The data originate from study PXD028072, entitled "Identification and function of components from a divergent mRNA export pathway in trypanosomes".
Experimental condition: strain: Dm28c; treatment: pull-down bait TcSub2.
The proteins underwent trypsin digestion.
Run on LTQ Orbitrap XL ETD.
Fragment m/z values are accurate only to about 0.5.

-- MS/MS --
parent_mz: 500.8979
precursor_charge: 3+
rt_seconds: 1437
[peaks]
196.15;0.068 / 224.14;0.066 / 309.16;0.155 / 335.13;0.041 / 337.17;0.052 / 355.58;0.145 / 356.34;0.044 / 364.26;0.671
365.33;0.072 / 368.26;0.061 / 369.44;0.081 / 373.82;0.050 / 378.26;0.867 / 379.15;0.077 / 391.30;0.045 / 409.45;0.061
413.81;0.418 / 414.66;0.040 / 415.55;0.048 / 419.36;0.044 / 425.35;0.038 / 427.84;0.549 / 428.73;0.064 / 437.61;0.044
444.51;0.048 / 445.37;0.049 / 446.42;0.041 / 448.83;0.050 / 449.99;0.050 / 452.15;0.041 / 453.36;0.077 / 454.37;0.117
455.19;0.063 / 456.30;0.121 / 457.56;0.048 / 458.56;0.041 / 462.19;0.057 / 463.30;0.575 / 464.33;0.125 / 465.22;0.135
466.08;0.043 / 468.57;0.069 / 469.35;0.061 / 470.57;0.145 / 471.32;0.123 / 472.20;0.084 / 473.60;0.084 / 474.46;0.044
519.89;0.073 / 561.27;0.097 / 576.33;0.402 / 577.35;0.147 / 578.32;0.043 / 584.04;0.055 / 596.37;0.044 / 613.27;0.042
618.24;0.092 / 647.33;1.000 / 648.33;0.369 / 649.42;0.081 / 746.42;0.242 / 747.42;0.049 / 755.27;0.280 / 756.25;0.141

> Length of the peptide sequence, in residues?
Residue count: 12.

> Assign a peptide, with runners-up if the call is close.
C(+57.02)DREGHVALQC(+57.02)R - high

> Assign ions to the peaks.
335.13 → y2
373.82 → y6++
378.26 → b6++
427.84 → b7++
454.37 → b8-H2O++
463.30 → y3 or b8++
470.57 → y8++
519.89 → b9++
561.27 → b4
576.33 → y4
577.35 → y4 13C
618.24 → b5
647.33 → y5
648.33 → y5 13C
746.42 → y6
747.42 → y6 13C
755.27 → b6
756.25 → b6 13C